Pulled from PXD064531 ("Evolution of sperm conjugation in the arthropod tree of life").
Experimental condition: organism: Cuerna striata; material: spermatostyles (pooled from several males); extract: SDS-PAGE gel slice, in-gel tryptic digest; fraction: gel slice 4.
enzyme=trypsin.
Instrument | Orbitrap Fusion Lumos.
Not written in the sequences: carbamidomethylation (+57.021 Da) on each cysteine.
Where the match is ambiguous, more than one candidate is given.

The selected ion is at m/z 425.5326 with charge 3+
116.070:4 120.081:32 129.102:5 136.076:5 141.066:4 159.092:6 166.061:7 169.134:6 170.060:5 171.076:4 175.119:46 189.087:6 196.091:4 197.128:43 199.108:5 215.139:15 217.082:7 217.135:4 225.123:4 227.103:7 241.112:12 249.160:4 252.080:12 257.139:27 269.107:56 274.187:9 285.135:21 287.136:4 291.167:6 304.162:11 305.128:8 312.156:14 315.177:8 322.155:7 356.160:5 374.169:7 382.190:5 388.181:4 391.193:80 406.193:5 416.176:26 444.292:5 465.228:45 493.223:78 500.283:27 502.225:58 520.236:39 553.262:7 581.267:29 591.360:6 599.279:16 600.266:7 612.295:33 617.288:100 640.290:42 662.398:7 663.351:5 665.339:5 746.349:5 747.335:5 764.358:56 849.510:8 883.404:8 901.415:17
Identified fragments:
175.119 → y1 +R
304.162 → y2 +E
391.193 → y3 +S
520.236 → y4 +E
617.288 → y5 +P
764.358 → y6 +F
901.415 → y7 +H
287.136 → y2-NH3
502.225 → y4-H2O
599.279 → y5-H2O
600.266 → y5-NH3
746.349 → y6-H2O
747.335 → y6-NH3
883.404 → y7-H2O
225.123 → b2-H2O
356.160 → b3-H2O
493.223 → b4-H2O
640.290 → b5-H2O
215.139 → a2
189.087 → int. ES-CO
199.108 → int. PE-CO
217.082 → int. ES
227.103 → int. PE
241.112 → int. MH-CO
257.139 → int. HF-CO
269.107 → int. MH
285.135 → int. HF
374.169 → int. FPE
382.190 → int. LMH
416.176 → int. MHF
120.081 → F immonium
Interpretation: ELMHFPESER
Chance of being right: 99%
Not ruled out: -
Modifications: none
Error: -0.1 ppm
Explained intensity: 70%
Bonds covered: 7 of 9
Neutral mass: 1273.576 Da
Residues whose order the peaks leave open: E1-M3